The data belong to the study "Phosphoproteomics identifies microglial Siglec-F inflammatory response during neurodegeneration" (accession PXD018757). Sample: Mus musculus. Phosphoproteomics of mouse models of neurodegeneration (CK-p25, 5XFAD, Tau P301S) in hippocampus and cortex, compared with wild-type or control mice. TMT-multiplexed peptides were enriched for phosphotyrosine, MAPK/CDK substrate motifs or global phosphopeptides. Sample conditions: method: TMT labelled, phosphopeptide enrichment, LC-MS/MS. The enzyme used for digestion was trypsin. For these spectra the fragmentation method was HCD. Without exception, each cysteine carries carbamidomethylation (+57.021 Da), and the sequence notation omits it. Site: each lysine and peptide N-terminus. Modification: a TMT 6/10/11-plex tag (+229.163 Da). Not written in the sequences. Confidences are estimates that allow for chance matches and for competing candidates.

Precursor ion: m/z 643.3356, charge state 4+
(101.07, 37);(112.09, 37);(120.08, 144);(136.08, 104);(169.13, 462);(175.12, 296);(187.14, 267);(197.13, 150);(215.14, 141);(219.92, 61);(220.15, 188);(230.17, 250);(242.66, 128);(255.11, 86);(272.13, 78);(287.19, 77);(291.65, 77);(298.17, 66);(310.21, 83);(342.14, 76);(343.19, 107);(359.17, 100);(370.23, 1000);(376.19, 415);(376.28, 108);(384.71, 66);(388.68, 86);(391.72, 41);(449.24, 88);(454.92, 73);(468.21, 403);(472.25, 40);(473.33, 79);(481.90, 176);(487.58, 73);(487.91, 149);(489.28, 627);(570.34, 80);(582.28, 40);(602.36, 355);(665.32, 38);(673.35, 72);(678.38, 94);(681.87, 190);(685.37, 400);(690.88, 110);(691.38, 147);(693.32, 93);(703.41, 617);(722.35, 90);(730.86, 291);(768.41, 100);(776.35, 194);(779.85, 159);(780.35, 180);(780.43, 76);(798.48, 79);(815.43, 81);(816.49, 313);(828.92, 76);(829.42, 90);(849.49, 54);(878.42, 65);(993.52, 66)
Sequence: GT(ph)PQT(ph)PKDDPVLTLLSNR
Match confidence: confident, 99%
Lower-ranked matches: none
Modified residues: phosphorylation on T2 and phosphorylation on T5; Calculated monoisotopic mass: 2569.2960 Da; Precursor error: +6.7 ppm; Explained intensity: 71%; Bonds covered: 10 of 17; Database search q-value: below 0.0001; From protein: Metal transporter CNNM1 (Cnnm1, Q0GA42); Residues: 820-837; Residues the ladder does not order: P3-Q4, T5-D9, P10-V11, S16-N17
Marked peaks:
- imm(Q), 101.07
- imm(R-NH3), 112.09
- internal PV-CO, 169.13
- y1, 175.12
- internal LT-CO, 187.14
- internal PV, 197.13
- internal LT, 215.14
- intact tag, 230.17
- y2-NH3, 272.13
- b1, 287.19
- internal PVL, 310.21
- y3-NH3, 359.17
- b2-H3PO4, 370.23
- y3, 376.19
- b2, 468.21
- y4-NH3, 472.25
- y4, 489.28
- internal PKD, 570.34
- y5, 602.36
- a4, 665.32
- b8-H3PO4^2+, 673.35
- internal PKDD, 685.37
- b4, 693.32
- y6, 703.41
- b9-H3PO4^2+, 730.86
- b5-H3PO4, 776.35
- b9^2+, 779.85
- b9^2+ M+1, 780.35
- y7-H2O, 798.48
- y7, 816.49
- b11-H3PO4^2+, 828.92
- b11-H3PO4^2+ M+1, 829.42